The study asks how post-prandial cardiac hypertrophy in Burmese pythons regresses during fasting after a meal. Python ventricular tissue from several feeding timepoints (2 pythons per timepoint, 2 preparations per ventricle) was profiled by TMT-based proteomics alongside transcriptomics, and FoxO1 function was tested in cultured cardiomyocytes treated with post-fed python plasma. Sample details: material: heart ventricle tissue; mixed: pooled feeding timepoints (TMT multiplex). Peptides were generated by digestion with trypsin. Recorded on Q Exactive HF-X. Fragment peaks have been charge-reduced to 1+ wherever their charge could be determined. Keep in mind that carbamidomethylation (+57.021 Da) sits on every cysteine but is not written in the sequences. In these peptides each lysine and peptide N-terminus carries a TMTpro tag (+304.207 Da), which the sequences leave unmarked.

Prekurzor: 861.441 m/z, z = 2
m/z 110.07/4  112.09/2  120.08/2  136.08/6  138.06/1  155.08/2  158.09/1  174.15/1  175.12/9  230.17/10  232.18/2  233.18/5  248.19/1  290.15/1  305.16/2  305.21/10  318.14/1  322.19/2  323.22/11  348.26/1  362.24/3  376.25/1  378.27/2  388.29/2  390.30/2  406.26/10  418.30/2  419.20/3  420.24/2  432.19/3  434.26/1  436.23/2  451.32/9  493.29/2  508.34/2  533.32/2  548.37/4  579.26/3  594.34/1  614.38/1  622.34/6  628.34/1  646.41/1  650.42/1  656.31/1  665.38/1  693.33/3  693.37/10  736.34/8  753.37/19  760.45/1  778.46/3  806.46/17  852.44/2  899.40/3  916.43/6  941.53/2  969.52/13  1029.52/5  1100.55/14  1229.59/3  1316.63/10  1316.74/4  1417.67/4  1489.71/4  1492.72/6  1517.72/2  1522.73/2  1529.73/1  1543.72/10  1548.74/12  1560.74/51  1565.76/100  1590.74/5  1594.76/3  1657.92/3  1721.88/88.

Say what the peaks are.
112.09 = R-NH3 immonium | 120.08 = F immonium | 136.08 = Y immonium | 158.09 = y1-NH3+ | 175.12 = y1+ | 305.16 = y2-NH3+ | 305.21 = whole tag | 318.14 = int(YPG) | 322.19 = y2+ | 378.27 = a1+ | 406.26 = b1+ | 419.20 = y3-NH3+ | 432.19 = int(PGYN) | 436.23 = y3+ | 493.29 = b2+ | 579.26 = int(PGYNF) | 594.34 = a3+ | 622.34 = b3+ | 656.31 = y5+ | 665.38 = a4+ | 693.37 = b4+ | 736.34 = y6-NH3+ | 753.37 = y6+ | 778.46 = a5+ | 806.46 = b5+ | 852.44 = precursor-H2O++ | 899.40 = y7-NH3+ | 916.43 = y7+ | 941.53 = a6+ | 969.52 = b6+ | 1029.52 = y8+ | 1100.55 = y9+ | 1229.59 = y10+ | 1316.63 = y11+ | 1721.88 = precursor+

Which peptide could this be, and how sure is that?
TSEALYPGYNFR (99%)